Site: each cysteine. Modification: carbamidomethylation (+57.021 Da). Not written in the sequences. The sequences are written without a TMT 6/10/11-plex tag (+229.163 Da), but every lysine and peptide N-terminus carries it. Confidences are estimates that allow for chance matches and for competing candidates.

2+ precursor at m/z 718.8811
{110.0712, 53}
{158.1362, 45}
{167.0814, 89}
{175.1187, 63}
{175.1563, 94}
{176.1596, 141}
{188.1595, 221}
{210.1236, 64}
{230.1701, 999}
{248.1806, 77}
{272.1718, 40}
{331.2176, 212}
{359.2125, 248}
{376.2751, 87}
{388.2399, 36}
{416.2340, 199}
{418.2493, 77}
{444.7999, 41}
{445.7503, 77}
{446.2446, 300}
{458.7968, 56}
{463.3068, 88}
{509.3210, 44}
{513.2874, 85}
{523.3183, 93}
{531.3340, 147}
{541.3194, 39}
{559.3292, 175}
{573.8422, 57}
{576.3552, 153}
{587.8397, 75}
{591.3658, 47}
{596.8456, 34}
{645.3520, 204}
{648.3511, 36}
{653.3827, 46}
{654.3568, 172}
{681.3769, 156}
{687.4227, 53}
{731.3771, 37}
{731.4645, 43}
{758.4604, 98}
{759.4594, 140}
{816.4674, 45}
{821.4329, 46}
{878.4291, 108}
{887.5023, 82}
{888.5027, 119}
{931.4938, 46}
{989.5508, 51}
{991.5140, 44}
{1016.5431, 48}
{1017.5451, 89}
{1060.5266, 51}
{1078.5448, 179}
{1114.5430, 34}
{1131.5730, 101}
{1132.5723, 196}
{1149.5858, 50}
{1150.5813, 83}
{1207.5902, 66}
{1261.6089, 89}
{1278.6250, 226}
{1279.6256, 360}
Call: ESLVRM(ox)M(ox)PGR (fairly confident, 90%)
Molecular formula: C56[13C]4H106N17[15N]O18S2; Mass error: -0.1 ppm; Backbone bonds with an ion: 4 of 9; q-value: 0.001; Protein: Glycine dehydrogenase (decarboxylating), mitochondrial (GLDC, P23378); Stretches of unproven order: V4-G9
Annotation:
230.1701 → cleaved tag
446.2446 → b2+
359.2125 → b1+
331.2176 → a1+
1078.5448 → y9+
559.3292 → b3+
531.3340 → a3+
878.4291 → y7+
418.2493 → a2+
175.1187 → y1+
1060.5266 → y9-H2O+
991.5140 → y8+
541.3194 → b3-H2O+

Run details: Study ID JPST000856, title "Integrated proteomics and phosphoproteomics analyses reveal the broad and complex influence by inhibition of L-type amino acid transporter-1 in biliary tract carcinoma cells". organism=Homo sapiens. The sample: strain: KKU-213; material: biliary tract cancer cells; extract: IMAC phosphopeptide enrichment. Protease used: trypsin. Instrument: Q Exactive.